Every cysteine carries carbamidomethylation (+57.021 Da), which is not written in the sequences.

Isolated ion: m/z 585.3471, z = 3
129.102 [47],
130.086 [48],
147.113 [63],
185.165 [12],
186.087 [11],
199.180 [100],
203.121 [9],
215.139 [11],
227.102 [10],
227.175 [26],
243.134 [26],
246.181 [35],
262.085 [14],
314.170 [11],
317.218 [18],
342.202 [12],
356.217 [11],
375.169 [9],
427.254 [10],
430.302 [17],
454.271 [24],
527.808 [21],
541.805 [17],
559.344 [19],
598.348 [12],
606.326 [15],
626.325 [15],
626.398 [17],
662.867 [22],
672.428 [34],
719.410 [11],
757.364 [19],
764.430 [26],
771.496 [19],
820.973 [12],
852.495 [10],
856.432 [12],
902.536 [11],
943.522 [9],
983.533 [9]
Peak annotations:
147.11,y1+
246.18,y2+
317.22,y3+
430.30,y4+
559.34,y5+
672.43,y6+
771.50,y7+
902.54,y8+
764.43,y13++
820.97,y14++
227.18,b2+
342.20,b3+
626.40,b5+
852.50,b7+
983.53,b8+
541.81,b9++
598.35,b10++
662.87,b11++
719.41,b12++
129.10,y1-H2O+
130.09,y1-NH3+
199.18,a2+
215.14,IE-CO internal
227.10,PE internal
243.13,IE internal
314.17,ELA internal
356.22,IEL internal
427.25,IELA internal
Possible peptides:
1) LIDRKPEMVIELAVK | 99%
PTMs: none; Error: +1.3 ppm; Bonds covered: 12 of 14; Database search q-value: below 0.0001; Protein: Large ribosomal subunit protein uL13 (rplM, B6ELJ5); Location: 92-106; Taxon: Aliivibrio salmonicida

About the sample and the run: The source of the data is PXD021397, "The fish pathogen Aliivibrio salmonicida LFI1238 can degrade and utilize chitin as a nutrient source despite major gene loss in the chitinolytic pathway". The sample derives from Aliivibrio salmonicida LFI1238. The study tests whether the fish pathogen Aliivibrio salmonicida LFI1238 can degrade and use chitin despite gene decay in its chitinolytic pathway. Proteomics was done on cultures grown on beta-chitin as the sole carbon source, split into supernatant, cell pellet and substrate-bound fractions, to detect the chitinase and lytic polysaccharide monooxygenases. Sample details: strain: LFI1238; medium: minimal medium with 1% beta-chitin as sole carbon source; time: mid-exponential phase. For digestion, trypsin was used. The measurements used Q Exactive as the mass spectrometer and HCD for fragmentation.